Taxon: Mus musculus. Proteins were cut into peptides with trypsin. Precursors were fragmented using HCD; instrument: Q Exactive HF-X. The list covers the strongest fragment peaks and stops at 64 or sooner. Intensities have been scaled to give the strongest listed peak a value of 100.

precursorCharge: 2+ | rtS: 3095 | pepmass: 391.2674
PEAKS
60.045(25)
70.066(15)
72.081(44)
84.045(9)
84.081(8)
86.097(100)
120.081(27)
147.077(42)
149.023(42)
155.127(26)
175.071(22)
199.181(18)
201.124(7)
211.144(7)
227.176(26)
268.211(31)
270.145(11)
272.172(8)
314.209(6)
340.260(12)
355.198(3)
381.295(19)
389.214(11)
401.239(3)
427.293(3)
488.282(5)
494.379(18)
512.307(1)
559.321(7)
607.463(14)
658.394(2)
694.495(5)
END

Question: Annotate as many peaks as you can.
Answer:
* 155.127 = y(1)
* 268.211 = y(2)
* 381.295 = y(3)
* 494.379 = y(4)
* 607.463 = y(5)
* 694.495 = y(6)
* 175.071 = b(2)
* 401.239 = b(4)
* 270.145 = b(3)-H2O
* 60.045 = a(1)
* 147.077 = a(2)
* 199.181 = internal-LI-CO
* 201.124 = internal-SL
* 227.176 = internal-LI
* 314.209 = internal-SLI
* 340.260 = internal-LII
* 427.293 = internal-SLII
* 86.097 = immonium L/I

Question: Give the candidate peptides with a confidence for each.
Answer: SSLIILK(+8) 99%

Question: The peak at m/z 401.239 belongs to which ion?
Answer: Ion: b(4). m/z: 401.239. Corresponds to the first 4 residues (SSLI), charge 1+.